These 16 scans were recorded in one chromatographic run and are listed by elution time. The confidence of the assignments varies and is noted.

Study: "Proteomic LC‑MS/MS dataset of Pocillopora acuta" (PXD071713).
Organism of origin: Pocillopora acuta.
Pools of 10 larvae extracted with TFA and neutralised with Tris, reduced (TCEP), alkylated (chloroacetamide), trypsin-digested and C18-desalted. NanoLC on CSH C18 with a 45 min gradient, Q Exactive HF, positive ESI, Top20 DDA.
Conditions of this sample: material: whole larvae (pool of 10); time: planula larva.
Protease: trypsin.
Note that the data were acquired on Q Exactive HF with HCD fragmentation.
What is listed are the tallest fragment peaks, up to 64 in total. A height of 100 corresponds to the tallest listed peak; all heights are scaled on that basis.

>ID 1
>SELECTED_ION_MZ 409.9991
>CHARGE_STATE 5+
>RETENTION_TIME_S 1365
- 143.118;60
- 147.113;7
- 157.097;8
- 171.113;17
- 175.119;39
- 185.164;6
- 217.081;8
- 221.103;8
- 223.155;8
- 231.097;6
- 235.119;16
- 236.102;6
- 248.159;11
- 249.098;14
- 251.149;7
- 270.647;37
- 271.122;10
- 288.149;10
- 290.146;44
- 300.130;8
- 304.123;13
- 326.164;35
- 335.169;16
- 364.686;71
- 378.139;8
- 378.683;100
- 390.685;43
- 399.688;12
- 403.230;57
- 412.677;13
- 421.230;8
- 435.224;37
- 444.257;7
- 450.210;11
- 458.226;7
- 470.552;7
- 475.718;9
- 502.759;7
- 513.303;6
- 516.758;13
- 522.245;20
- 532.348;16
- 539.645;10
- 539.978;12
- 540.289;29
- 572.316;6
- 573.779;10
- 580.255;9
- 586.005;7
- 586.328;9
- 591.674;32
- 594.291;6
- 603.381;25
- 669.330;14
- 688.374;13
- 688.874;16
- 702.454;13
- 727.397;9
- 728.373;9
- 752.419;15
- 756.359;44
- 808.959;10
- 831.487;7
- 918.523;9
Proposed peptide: MRFSPHIYNTEEHIDR with an M+1 precursor (very high, 99%)
Theoretical neutral mass: 2043.9585 Da | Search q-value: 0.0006
What each peak is: 175.119 (y1), 290.146 (y2), 403.230 (y3), 540.289 (y4), 270.647 (y4++), 669.330 (y5), 335.169 (y5++), 399.688 (y6++), 450.210 (y7++), 288.149 (b2), 522.245 (b4), 756.359 (b6), 378.683 (b6++), 516.758 (b8++), 573.779 (b9++), 326.164 (y5-H2O++), 390.685 (y6-H2O++), 580.255 (y9-NH3++), 271.122 (b2-NH3), 223.155 (HI-CO internal), 231.097 (TE internal), 235.119 (PH internal), 251.149 (HI internal)

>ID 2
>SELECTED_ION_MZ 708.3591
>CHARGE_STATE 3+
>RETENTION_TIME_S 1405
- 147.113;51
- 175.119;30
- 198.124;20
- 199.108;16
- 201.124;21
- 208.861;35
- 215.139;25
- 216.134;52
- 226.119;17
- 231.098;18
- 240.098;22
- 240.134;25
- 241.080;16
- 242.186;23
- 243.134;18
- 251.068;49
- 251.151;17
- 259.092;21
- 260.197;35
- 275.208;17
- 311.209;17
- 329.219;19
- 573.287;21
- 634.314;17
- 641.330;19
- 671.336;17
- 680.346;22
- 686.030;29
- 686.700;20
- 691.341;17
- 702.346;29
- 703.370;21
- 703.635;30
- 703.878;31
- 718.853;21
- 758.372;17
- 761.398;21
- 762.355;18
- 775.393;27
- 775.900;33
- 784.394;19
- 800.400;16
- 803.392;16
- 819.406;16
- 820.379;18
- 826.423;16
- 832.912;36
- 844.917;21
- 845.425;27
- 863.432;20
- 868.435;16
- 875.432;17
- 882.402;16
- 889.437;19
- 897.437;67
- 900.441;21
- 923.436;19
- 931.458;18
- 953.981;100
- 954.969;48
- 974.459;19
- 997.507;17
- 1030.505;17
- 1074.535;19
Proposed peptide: SKLEDINNRYQAETAELK with an M+1 precursor (high, 90%)
Theoretical neutral mass: 2121.0702 Da | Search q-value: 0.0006
What each peak is: 147.113 (y1), 260.197 (y2), 761.398 (y7), 718.853 (y12++), 775.393 (y13++), 832.912 (y14++), 897.437 (y15++), 953.981 (y16++), 216.134 (b2), 329.219 (b3), 573.287 (b5), 800.400 (b7), 242.186 (y2-H2O), 198.124 (b2-H2O), 199.108 (b2-NH3), 311.209 (b3-H2O), 923.436 (b16-NH3++), 702.346 (precursor-NH3+++), 775.900 (y13++ M+1)

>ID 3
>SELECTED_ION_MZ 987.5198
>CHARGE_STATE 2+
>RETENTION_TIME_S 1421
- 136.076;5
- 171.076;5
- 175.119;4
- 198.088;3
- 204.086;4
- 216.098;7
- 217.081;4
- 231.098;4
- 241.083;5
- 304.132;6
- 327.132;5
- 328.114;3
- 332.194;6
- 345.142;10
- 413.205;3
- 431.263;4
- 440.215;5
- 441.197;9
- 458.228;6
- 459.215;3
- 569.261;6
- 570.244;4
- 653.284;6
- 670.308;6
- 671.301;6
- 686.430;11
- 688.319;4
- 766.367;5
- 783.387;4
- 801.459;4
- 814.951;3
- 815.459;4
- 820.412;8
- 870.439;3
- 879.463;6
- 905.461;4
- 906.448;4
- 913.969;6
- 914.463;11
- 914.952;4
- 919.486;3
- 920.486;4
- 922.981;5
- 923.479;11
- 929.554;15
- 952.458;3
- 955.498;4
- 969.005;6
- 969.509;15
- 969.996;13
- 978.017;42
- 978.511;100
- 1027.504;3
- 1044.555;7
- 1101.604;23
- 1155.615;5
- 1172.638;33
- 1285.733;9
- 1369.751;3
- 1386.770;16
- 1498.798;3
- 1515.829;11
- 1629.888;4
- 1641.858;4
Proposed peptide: QSELETIAGDKDRVVNAK with an M+1 precursor (very high, 99%)
Theoretical neutral mass: 1972.0225 Da | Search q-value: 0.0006
What each peak is: 332.194 (y3), 431.263 (y4), 686.430 (y6), 801.459 (y7), 929.554 (y8), 1101.604 (y10), 1172.638 (y11), 1285.733 (y12), 1386.770 (y13), 1515.829 (y14), 814.951 (y15++), 879.463 (y16++), 922.981 (y17++), 216.098 (b2), 345.142 (b3), 458.228 (b4), 688.319 (b6), 1641.858 (b15), 913.969 (b17++), 1155.615 (y11-NH3), 1369.751 (y13-NH3), 1498.798 (y14-NH3), 198.088 (b2-H2O), 327.132 (b3-H2O), 328.114 (b3-NH3), 440.215 (b4-H2O), 441.197 (b4-NH3), 569.261 (b5-H2O), 570.244 (b5-NH3), 670.308 (b6-H2O), 783.387 (b7-H2O), 905.461 (b17-NH3++), 978.017 (precursor-H2O++), 978.511 (precursor-NH3++), 217.081 (SE internal), 231.098 (ET internal), 815.459 (y15++ M+1), 914.463 (b17++ M+1), 923.479 (y17++ M+1)

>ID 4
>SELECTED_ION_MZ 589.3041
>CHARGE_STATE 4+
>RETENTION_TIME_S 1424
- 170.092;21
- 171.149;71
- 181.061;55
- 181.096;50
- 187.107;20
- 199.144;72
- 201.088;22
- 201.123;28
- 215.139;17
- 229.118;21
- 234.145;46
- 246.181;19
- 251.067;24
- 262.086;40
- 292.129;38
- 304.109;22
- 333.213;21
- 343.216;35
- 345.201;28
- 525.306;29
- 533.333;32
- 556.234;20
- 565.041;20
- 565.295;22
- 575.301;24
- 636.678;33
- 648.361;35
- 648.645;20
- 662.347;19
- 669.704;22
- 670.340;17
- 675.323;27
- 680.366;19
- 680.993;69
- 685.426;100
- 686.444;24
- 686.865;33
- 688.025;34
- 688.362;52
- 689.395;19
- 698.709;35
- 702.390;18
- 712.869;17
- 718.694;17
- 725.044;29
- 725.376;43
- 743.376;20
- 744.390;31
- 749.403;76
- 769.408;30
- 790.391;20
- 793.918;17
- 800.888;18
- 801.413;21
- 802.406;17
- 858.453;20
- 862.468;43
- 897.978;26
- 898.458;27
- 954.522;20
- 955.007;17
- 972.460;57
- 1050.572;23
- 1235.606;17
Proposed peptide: VVLPSQQDIHDESVDSRAEVK with an M+3 precursor (low, 45%)
What each peak is: 246.181 (y2), 689.395 (y6), 345.201 (y6++), 199.144 (b2), 171.149 (a2)

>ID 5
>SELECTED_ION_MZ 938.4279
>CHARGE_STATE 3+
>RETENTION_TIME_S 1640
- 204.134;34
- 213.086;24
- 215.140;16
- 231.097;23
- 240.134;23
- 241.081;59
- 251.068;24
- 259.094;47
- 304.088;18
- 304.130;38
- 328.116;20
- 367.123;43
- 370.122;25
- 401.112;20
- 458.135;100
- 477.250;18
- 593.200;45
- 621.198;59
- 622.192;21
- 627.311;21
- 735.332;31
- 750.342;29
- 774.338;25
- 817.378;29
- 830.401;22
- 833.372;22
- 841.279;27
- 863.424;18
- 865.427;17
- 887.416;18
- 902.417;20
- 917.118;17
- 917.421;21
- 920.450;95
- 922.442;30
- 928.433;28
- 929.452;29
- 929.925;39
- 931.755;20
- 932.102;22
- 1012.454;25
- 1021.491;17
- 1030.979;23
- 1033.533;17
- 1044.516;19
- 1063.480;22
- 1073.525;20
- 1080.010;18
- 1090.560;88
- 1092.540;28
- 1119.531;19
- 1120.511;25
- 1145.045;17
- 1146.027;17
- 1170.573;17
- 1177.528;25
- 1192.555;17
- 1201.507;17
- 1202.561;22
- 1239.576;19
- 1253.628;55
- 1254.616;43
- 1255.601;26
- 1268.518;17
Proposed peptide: ESELDLTYSDRYTN[+0.9840]VKM[+15.9949]PDAYER with an M+1 precursor (low, 45%); or ESELDLTYSDRYTNVKM[+15.9949]PDAYER with an M+2 precursor (very low, 5%)
What each peak is for the first candidate: 750.342 (y6), 1239.576 (y10), 830.401 (y13++), 1063.480 (y17++), 1177.528 (y19++), 328.116 (b3-H2O), 932.102 (precursor-H2O+++)

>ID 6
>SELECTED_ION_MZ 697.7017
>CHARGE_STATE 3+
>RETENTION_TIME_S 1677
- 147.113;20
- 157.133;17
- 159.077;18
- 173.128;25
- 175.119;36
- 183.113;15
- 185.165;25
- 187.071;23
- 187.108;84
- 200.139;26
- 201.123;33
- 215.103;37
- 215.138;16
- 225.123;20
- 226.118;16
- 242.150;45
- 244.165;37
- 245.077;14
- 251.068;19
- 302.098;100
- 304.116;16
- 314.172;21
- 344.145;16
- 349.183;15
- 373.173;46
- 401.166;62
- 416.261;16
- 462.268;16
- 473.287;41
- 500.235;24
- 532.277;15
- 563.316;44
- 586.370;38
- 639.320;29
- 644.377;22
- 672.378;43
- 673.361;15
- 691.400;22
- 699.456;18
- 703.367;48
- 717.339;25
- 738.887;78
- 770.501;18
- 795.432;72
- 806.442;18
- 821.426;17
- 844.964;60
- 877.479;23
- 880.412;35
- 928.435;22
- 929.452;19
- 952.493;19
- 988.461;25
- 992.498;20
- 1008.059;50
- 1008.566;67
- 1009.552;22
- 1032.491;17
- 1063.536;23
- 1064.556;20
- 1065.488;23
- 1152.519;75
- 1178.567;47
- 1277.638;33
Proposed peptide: ADDVVIAKVDADADKTLSSR with an M+2 precursor (very high, 99%)
Theoretical neutral mass: 2088.0699 Da | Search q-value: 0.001
What each peak is: 175.119 (y1), 349.183 (y3), 462.268 (y4), 563.316 (y5), 806.442 (y7), 877.479 (y8), 992.498 (y9), 1063.536 (y10), 532.277 (y10++), 1178.567 (y11), 1277.638 (y12), 639.320 (y12++), 703.367 (y13++), 738.887 (y14++), 795.432 (y15++), 844.964 (y16++), 187.071 (b2), 302.098 (b3), 401.166 (b4), 500.235 (b5), 159.077 (a2), 373.173 (a4), 173.128 (LS-CO internal), 183.113 (LS-H2O internal), 187.108 (DV-CO internal), 200.139 (AK internal), 201.123 (LS internal), 215.103 (DV internal), 215.138 (TL internal), 314.172 (DVV internal)

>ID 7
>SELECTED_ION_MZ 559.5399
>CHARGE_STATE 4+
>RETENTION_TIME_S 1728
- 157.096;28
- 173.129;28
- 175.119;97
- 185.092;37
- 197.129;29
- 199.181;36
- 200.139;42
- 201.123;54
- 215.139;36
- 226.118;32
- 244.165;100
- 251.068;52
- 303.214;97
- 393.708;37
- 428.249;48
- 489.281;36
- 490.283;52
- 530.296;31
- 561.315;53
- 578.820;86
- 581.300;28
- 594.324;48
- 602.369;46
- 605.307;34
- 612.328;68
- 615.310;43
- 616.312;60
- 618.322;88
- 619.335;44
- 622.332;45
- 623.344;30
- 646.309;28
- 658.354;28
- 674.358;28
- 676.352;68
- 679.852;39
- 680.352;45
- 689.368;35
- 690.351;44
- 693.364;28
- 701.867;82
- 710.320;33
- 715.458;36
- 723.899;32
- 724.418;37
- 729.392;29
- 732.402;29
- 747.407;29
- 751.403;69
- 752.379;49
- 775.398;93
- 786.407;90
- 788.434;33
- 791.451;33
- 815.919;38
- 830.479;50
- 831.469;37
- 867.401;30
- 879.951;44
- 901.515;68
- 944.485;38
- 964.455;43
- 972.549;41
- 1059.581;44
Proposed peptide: KEGIPSYVDSPSAADLAIDKR with an M+3 precursor (high, 90%)
Theoretical neutral mass: 2231.1434 Da | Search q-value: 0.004
What each peak is: 175.119 (y1), 303.214 (y2), 602.369 (y5), 715.458 (y6), 830.479 (y7), 901.515 (y8), 972.549 (y9), 1059.581 (y10), 530.296 (y10++), 578.820 (y11++), 622.332 (y12++), 679.852 (y13++), 729.392 (y14++), 428.249 (b4), 612.328 (b6), 775.398 (b7), 594.324 (b6-H2O), 747.407 (a7), 680.352 (y13++ M+1)

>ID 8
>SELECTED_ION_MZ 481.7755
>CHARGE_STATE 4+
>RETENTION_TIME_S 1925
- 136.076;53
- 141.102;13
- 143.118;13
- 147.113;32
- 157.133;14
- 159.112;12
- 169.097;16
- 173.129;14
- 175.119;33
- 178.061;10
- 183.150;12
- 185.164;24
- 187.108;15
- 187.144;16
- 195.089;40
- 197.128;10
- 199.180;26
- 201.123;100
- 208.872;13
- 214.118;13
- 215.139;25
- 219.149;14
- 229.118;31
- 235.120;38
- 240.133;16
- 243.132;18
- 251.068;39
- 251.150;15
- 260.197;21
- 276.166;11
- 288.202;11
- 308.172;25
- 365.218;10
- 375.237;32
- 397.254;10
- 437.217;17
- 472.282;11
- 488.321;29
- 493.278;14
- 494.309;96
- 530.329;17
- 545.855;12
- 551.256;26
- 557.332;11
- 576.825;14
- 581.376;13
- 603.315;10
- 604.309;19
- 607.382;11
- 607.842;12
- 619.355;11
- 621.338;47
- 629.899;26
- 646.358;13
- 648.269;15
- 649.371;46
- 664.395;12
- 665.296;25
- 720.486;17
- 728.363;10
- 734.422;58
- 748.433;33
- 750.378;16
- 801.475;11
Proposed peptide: GHLENNPALEKLIPHIK with an M+1 precursor (very high, 99%)
Theoretical neutral mass: 1922.0738 Da | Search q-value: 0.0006
What each peak is: 147.113 (y1), 260.197 (y2), 397.254 (y3), 494.309 (y4), 607.382 (y5), 720.486 (y6), 545.855 (y9++), 581.376 (y10++), 629.899 (y11++), 195.089 (b2), 308.172 (b3), 437.217 (b4), 551.256 (b5), 665.296 (b6), 648.269 (b6-NH3)

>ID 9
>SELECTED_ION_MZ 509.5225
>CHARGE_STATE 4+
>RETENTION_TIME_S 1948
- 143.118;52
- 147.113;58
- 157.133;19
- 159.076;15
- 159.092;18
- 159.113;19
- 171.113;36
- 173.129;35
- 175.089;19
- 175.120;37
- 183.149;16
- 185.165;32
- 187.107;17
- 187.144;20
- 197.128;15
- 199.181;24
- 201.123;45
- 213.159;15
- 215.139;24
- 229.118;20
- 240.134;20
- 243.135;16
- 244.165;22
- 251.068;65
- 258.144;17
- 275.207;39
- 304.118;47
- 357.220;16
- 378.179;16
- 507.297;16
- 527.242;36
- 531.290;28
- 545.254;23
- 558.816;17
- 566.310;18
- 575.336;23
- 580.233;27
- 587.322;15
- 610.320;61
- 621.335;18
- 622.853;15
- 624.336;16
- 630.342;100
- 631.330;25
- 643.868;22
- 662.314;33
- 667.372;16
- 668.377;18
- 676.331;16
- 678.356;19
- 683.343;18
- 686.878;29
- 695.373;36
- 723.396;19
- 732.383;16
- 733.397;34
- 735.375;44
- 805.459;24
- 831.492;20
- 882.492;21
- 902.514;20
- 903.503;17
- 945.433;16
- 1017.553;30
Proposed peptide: YKGPSEISIRIPLSDCQK with an M+1 precursor (high, 90%)
What each peak is: 147.113 (y1), 378.179 (y3), 580.233 (y5), 630.342 (y11++), 686.878 (y12++), 624.336 (y17+++), 662.314 (b6), 566.310 (b10++), 622.853 (b11++), 258.144 (y2-NH3), 621.335 (y11-H2O++)

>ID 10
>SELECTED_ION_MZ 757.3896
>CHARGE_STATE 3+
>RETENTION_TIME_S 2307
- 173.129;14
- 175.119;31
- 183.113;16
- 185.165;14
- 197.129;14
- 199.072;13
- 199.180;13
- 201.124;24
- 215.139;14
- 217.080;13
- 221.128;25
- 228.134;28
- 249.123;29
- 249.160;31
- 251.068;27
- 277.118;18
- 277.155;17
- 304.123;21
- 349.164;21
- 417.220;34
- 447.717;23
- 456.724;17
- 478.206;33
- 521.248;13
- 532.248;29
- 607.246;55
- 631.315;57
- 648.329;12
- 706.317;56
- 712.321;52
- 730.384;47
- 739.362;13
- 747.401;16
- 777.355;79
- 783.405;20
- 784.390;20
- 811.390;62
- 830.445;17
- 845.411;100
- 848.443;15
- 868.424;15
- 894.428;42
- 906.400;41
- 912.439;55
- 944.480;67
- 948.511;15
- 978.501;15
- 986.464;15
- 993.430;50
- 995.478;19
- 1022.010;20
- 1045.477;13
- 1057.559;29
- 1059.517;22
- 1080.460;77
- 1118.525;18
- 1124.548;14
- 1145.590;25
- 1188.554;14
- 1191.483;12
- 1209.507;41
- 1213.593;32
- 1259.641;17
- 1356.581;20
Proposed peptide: INSGPDEGKLCVIVDVVDQNR (high, 90%)
What each peak is: 175.119 (y1), 417.220 (y3), 532.248 (y4), 631.315 (y5), 730.384 (y6), 845.411 (y7), 944.480 (y8), 1057.559 (y9), 1259.641 (y11), 978.501 (y18++), 1022.010 (y19++), 228.134 (b2), 1213.593 (b12)

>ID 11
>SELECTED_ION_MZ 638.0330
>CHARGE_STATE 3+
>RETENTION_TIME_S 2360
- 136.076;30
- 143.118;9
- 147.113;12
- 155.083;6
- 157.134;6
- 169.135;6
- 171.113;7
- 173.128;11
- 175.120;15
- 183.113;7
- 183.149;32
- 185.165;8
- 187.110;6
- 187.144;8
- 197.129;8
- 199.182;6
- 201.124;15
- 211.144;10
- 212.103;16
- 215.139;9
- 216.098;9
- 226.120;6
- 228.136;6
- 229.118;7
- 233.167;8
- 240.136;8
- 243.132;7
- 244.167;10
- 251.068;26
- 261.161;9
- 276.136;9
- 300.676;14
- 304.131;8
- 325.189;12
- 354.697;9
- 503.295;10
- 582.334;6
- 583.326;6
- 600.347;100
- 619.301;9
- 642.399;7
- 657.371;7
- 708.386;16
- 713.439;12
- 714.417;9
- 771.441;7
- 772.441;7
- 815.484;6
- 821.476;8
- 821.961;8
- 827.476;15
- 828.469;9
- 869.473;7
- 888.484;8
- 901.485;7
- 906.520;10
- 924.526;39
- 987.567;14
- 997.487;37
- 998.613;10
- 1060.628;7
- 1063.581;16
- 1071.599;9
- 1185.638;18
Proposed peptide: VGLTNLKNFPNLPNLTR with an M+1 precursor (very high, 98%)
Theoretical neutral mass: 1910.0738 Da | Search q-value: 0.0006
What each peak is: 175.120 (y1), 503.295 (y4), 600.347 (y5), 300.676 (y5++), 713.439 (y6), 827.476 (y7), 924.526 (y8), 1071.599 (y9), 1185.638 (y10), 657.371 (y11++), 906.520 (y16++), 987.567 (b9), 582.334 (y5-H2O), 583.326 (y5-NH3), 325.189 (PNL internal)

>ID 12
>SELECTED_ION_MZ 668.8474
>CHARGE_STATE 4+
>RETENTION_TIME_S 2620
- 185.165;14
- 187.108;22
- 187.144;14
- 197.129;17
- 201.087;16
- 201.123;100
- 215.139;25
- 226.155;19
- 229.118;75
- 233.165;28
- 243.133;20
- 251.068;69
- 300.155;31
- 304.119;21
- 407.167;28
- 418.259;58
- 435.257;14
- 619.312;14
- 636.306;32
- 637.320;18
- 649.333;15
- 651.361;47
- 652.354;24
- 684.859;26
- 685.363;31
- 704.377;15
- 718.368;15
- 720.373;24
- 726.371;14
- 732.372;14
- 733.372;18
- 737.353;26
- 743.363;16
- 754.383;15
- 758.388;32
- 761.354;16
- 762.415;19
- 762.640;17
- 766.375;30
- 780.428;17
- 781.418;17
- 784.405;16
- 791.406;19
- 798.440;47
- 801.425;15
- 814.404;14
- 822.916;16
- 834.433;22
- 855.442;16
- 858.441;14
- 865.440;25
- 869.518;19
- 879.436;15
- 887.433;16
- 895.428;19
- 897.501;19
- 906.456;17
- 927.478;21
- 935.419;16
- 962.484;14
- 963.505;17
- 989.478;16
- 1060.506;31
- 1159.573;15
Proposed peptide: VEALKQEVEEFAVRFPM[+15.9949]PGHDLI with an M+2 precursor (low, 60%); or VEALKQEVEEFAVRFPMP[+15.9949]GHDLI with an M+2 precursor (very low, 25%)
What each peak is for the first candidate: 895.428 (y8), 649.333 (y11++), 684.859 (y12++), 758.388 (y13++), 822.916 (y14++), 887.433 (y15++), 229.118 (b2), 300.155 (b3), 798.440 (b7), 897.501 (b8), 814.404 (y14-NH3++), 652.354 (b6-NH3), 780.428 (b7-H2O), 781.418 (b7-NH3), 201.123 (a2), 407.167 (PGHD internal), 685.363 (y12++ M+1)

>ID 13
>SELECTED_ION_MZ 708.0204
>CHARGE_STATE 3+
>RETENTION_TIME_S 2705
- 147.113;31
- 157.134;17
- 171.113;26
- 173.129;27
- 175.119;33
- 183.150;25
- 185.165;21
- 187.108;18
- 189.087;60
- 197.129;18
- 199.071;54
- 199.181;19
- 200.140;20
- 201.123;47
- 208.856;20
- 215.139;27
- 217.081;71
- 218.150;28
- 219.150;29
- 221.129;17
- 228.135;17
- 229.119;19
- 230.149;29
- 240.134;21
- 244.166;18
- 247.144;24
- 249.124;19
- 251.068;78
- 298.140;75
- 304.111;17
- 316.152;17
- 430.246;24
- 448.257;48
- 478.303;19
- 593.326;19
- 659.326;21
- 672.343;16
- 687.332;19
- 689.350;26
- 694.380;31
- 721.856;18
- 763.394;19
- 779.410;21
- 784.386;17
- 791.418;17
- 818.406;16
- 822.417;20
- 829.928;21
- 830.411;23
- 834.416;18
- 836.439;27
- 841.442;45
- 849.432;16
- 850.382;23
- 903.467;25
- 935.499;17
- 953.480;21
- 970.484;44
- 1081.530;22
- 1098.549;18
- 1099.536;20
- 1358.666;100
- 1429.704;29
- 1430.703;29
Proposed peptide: DTVFTKAPYQEFTDFLAK with an M+1 precursor (very high, 99%)
Theoretical neutral mass: 2120.0466 Da | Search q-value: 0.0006
What each peak is: 147.113 (y1), 218.150 (y2), 478.303 (y4), 593.326 (y5), 694.380 (y6), 841.442 (y7), 970.484 (y8), 1098.549 (y9), 1358.666 (y11), 1429.704 (y12), 779.410 (y13++), 829.928 (y14++), 903.467 (y15++), 217.081 (b2), 316.152 (b3), 763.394 (b7), 200.140 (y2-H2O), 201.123 (y2-NH3), 1081.530 (y9-NH3), 199.071 (b2-H2O), 298.140 (b3-H2O), 189.087 (a2), 219.150 (VF-CO internal), 221.129 (FT-CO internal), 230.149 (TK internal), 247.144 (VF internal), 249.124 (FT internal), 448.257 (FTKA internal), 1430.703 (y12 M+1)

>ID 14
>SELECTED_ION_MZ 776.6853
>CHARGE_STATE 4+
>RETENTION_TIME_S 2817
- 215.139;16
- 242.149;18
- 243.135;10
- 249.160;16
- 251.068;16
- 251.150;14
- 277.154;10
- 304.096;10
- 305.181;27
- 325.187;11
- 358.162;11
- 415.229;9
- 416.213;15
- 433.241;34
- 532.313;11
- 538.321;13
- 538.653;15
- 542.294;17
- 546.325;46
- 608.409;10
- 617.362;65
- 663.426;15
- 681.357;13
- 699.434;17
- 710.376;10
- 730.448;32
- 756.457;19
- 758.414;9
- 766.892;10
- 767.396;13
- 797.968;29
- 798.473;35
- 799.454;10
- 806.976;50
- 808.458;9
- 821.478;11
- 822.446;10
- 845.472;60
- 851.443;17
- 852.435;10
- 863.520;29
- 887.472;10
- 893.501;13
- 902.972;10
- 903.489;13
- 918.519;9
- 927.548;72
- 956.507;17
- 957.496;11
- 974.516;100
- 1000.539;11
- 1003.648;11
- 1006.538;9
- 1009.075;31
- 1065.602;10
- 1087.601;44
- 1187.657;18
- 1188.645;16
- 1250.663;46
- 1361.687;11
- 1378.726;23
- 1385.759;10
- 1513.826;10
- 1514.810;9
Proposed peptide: LVKPLGPGLKPPAENTLQYLEDIAIQSAK (very high, 99%)
Theoretical neutral mass: 3102.7329 Da | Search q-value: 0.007
What each peak is: 305.181 (y3), 433.241 (y4), 546.325 (y5), 617.362 (y6), 730.448 (y7), 845.472 (y8), 974.516 (y9), 1087.601 (y10), 1250.663 (y11), 1378.726 (y12), 608.409 (b6), 699.434 (b14++), 756.457 (b15++), 806.976 (b16++), 538.321 (b16+++), 863.520 (b17++), 927.548 (b18++), 1009.075 (b19++), 1187.657 (b22++), 415.229 (y4-H2O), 416.213 (y4-NH3), 956.507 (y9-H2O), 957.496 (y9-NH3), 1361.687 (y12-NH3), 681.357 (y12-NH3++), 797.968 (b16-H2O++), 798.473 (b16-NH3++), 215.139 (TL internal), 242.149 (LQ internal), 243.135 (LE internal), 249.160 (YL-CO internal), 277.154 (YL internal), 325.187 (LGPG internal), 358.162 (LED internal), 538.653 (b16+++ M+1)

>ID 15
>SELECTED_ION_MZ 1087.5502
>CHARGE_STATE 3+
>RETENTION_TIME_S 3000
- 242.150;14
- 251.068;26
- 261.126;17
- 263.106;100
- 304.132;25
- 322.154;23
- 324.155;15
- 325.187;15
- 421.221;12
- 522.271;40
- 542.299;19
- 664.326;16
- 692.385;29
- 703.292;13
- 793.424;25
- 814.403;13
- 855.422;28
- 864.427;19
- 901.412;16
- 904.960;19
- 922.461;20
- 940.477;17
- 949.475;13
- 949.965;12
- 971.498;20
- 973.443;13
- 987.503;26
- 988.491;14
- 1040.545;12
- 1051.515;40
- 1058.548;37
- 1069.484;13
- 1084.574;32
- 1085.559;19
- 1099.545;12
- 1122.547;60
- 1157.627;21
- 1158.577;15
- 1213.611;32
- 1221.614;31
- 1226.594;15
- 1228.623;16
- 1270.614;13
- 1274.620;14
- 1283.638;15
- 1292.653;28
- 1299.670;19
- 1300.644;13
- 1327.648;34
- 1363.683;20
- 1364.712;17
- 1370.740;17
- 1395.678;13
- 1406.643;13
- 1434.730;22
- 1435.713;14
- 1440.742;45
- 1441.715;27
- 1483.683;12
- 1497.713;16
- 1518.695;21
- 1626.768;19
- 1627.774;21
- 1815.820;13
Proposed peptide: ILTVEDHYIEGGIGETVAAAVAEETGITVRM[+15.9949] (very high, 99%)
Theoretical neutral mass: 3259.6282 Da | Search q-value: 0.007
What each peak is: 322.154 (y2), 421.221 (y3), 522.271 (y4), 692.385 (y6), 793.424 (y7), 922.461 (y8), 1051.515 (y9), 1122.547 (y10), 1221.614 (y11), 1292.653 (y12), 1363.683 (y13), 1434.730 (y14), 971.498 (b8), 1084.574 (b9), 1213.611 (b10), 1270.614 (b11), 1327.648 (b12), 664.326 (b12++), 1440.742 (b13), 864.427 (b16++), 949.475 (b18++), 1058.548 (y10-CH4SO), 1274.620 (y12-H2O), 987.503 (y20-NH3++), 855.422 (b16-H2O++), 904.960 (b17-H2O++), 940.477 (b18-H2O++), 242.150 (VAA internal)

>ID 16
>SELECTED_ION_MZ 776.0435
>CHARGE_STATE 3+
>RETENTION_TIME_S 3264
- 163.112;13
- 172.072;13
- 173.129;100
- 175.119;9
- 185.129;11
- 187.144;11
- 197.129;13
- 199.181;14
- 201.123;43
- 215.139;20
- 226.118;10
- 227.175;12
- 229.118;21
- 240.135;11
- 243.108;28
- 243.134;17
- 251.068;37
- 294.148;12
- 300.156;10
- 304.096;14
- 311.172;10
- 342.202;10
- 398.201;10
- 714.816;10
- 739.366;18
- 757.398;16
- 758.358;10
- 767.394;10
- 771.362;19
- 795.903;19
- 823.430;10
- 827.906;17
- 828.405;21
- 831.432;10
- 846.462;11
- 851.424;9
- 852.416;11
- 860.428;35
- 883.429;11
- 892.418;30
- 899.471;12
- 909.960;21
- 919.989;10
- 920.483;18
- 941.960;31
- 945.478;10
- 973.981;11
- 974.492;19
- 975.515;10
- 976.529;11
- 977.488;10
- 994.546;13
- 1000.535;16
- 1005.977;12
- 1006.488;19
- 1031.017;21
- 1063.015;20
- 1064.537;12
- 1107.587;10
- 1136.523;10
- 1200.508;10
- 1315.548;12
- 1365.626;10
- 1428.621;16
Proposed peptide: SLNGAVELLLGCFREEDGQM[+15.9949]K with an M+1 precursor (moderate, 70%); or SLN[+0.9840]GAVELLLGCFREEDGQM[+15.9949]K (very low, 20%)
What each peak is for the first candidate: 294.148 (y2), 1315.548 (y11), 1428.621 (y12), 714.816 (y12++), 771.362 (y13++), 827.906 (y14++), 892.418 (y15++), 941.960 (y16++), 977.488 (y17++), 1005.977 (y18++), 1063.015 (y19++), 201.123 (b2), 739.366 (y13-CH4SO++), 795.903 (y14-CH4SO++), 860.428 (y15-CH4SO++), 883.429 (y15-H2O++), 909.960 (y16-CH4SO++), 945.478 (y17-CH4SO++), 1031.017 (y19-CH4SO++), 767.394 (b8-NH3), 173.129 (a2), 243.108 (NGA internal), 300.156 (AVE internal), 342.202 (VEL internal), 828.405 (y14++ M+1)